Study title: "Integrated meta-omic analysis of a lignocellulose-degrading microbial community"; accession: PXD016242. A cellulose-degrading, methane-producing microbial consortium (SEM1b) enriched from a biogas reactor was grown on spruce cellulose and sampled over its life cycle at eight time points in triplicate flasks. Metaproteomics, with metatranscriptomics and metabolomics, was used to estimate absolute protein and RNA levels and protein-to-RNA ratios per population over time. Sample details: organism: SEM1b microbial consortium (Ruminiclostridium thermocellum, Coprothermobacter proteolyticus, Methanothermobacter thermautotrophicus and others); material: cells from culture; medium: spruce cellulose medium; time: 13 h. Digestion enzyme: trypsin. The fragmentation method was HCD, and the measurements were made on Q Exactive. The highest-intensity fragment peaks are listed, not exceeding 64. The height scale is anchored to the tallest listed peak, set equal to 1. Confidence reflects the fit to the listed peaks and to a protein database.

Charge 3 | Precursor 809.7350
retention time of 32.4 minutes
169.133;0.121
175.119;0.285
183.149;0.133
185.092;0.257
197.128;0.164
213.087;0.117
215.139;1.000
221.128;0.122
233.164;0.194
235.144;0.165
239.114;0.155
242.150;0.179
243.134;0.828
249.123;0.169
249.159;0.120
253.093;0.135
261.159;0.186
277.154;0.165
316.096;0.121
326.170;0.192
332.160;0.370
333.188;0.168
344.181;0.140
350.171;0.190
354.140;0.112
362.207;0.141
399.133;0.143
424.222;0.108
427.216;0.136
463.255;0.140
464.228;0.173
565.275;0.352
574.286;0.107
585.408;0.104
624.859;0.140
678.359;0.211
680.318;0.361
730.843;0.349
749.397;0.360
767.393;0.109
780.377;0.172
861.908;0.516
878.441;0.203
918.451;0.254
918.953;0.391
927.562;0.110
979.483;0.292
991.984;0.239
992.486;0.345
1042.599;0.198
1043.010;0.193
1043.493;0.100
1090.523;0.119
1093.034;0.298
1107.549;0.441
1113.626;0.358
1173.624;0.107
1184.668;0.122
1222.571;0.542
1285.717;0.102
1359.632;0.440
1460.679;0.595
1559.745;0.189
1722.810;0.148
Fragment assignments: y1 +R (175.119), y3 +GT (333.188), y4 +M (464.228), y5 +T (565.275), y6 +L (678.359), y7 +A (749.397), y8 +E (878.441), y9 +T (979.483), y10 +Q (1107.549), y11 +D (1222.571), y12 +H (1359.632), y12++ (680.318), y13 +T (1460.679), y13++ (730.843), y14 +V (1559.745), y14++ (780.377), y15 +Y (1722.810), y15++ (861.908), y16++ +I (918.451), y17++ +F (991.984), y19++ +TT (1093.034), b2 +LQ(deam) (243.134), b3 +T (344.181), y10-NH3 (1090.523), b3-H2O (326.170), b4-H2O (427.216), b5-H2O (574.286), a2 (215.139), int(TF-CO) (221.128), int(FI-CO) (233.164), int(TH) (239.114), int(TF) (249.123), int(IY-CO) (249.159), int(HD) (253.093), int(FI) (261.159), int(IY) (277.154), int(TTF-H2O) (332.160), int(TTF) (350.171), int(THD) (354.140), int(TFI) (362.207), int(FIY) (424.222), int(TTFI) (463.255), y16++ M+1 (918.953), y17++ M+1 (992.486)
Likeliest peptide: LQ(deam)TTFIYVTHDQTEALTMGTR (confidence 98%)
Mods: deamidation on Q2; Monoisotopic mass: 2426.1788 Da; Bonds covered: 18 of 20; Source protein: ABC transporter related protein (Cthe_1862, A3DGK4); Residues: 184-204; Protein's organism: Acetivibrio thermocellus; Precursor neutral mass: 2426.183 Da